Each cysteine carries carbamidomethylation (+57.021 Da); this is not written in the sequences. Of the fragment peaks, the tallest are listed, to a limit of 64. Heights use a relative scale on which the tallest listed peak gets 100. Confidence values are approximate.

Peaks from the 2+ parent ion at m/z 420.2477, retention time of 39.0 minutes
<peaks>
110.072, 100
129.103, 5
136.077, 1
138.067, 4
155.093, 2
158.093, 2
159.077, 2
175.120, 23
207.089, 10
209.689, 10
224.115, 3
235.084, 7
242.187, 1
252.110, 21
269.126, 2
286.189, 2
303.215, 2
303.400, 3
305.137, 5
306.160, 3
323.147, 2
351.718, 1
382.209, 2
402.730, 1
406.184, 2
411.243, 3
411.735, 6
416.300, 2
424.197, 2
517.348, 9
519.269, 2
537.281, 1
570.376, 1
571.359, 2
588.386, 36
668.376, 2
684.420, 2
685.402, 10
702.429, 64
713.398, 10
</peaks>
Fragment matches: 110.072 is immonium H | 158.093 is y1-NH3 | 175.120 is y1 | 224.115 is a2 | 235.084 is b2-NH3 | 242.187 is internal IK | 252.110 is b2 | 286.189 is y2-NH3 | 303.215 is y2 | 305.137 is b3-H2O | 323.147 is b3 | 351.718 is y6 2+ | 406.184 is b4-H2O | 411.243 is prec-H2O 2+ | 411.735 is prec-NH3 2+ | 416.300 is y3 | 424.197 is b4 | 517.348 is y4 | 519.269 is b5-H2O | 537.281 is b5 | 570.376 is y5-H2O | 571.359 is y5-NH3 | 588.386 is y5 | 684.420 is y6-H2O | 685.402 is y6-NH3 | 702.429 is y6
Top hit: HNATIKR
Estimated confidence: very strong
Modified residues: none; Chemical formula: C35H62N14O10; Theoretical neutral mass: 838.4773 Da; Intensity explained: 85%; Bonds covered: 6 of 6; Source protein: Cyclope, isoform A (cype, Q9VMS1); Position in protein: 18-24

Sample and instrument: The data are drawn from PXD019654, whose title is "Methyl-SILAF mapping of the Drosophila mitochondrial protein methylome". Material from Drosophila melanogaster was analysed. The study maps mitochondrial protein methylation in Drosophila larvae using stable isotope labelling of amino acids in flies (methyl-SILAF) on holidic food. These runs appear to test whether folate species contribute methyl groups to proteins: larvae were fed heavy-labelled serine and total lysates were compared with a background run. The proteins had been digested by trypsin. The experiment used HCD for fragmentation.